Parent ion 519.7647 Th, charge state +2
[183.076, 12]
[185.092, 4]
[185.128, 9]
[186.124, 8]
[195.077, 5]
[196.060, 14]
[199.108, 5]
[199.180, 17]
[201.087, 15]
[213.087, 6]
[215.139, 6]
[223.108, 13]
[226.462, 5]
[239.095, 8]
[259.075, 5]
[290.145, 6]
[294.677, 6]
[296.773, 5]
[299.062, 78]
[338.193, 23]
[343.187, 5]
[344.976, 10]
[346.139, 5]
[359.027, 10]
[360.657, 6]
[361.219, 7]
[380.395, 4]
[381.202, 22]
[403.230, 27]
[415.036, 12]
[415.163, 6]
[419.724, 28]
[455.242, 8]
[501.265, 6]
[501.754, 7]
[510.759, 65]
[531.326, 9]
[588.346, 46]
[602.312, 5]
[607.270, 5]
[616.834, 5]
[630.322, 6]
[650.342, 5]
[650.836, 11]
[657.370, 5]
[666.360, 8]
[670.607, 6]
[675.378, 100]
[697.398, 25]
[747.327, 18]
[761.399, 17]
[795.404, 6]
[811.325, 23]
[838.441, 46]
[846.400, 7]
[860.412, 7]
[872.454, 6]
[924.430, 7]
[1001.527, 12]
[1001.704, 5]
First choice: EAYSGKLDR
Posterior probability: 99%
Mods: none; Matched intensity: 48%; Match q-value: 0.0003; Protein match: ATP-dependent protease subunit HslV (hslV, Q8KD62); Position in protein: 75-83; Organism: Chlorobaculum tepidum; Observed mass: 1037.515 Da; Order not fixed by the main ion series: D8-R9
Fragment assignments:
183.076  b2-H2O
186.124  internal GK
201.087  b2
290.145  y2
294.677  y5²⁺
338.193  y6²⁺
346.139  b3-H2O
403.230  y3
419.724  y7²⁺
455.242  y8²⁺
510.759  p-H2O²⁺
531.326  y4
588.346  y5
657.370  y6-H2O
675.378  y6
838.441  y7
846.400  b8-H2O

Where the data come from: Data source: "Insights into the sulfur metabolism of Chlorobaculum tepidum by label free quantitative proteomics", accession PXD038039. Organism(s): Chlorobaculum tepidum TLS. The sample: material: whole cell lysate; time: 40 hours post incubation. Protein cleavage by trypsin. Frag. method: HCD.